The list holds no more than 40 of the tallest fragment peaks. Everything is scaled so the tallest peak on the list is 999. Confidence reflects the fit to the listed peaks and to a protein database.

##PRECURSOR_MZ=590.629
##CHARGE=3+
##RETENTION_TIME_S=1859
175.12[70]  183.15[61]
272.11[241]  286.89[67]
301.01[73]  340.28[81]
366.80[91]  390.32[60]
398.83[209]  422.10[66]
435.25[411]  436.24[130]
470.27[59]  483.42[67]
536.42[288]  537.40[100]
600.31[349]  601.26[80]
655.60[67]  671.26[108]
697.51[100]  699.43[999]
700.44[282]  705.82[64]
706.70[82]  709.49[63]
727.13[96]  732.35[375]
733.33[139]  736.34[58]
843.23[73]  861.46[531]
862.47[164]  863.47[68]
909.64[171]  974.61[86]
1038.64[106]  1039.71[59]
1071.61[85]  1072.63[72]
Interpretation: TNRVEVPIEC(+57.02)HYPR
Chance of being right: 0.99
Other possibilities: -
Explained intensity: 73% | Backbone bonds with an ion: 9 of 13 | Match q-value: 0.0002 | Observed mass: 1768.865 Da | Order taken from the database: T1-E5
Annotation:
* 175.12 = y1
* 272.11 = y2
* 435.25 = y3
* 286.89 = y4++
* 732.35 = y5
* 366.80 = y5++
* 861.46 = y6
* 974.61 = y7
* 1071.61 = y8
* 536.42 = y8++
* 301.01 = b5++
* 699.43 = b6
* 398.83 = b7++
* 909.64 = b8
* 1038.64 = b9
* 436.24 = y3 M+1
* 700.44 = b6 M+1
* 733.33 = y5 M+1
* 862.47 = y6 M+1
* 1039.71 = b9 M+1
* 1072.63 = y8 M+1

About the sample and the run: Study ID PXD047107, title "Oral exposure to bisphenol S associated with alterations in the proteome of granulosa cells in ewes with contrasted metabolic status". The sample originates from Ovis aries. Granulosa cells lysed in SDS buffer; 50 µg protein run on SDS-PAGE, cut into 4 strips, in-gel reduced, alkylated, trypsin digested, C18 cleaned; nanoLC (C18, 90 min gradient) on LTQ Orbitrap Velos Pro, positive DDA top-20 CID. Sample conditions: strain: Ile-de-France; material: granulosa cells from preovulatory follicles; fraction: gel band 1. Enzyme: trypsin. The peptides were measured on LTQ Orbitrap Velos. Low-resolution MS/MS; allow 0.5 m/z on fragment masses.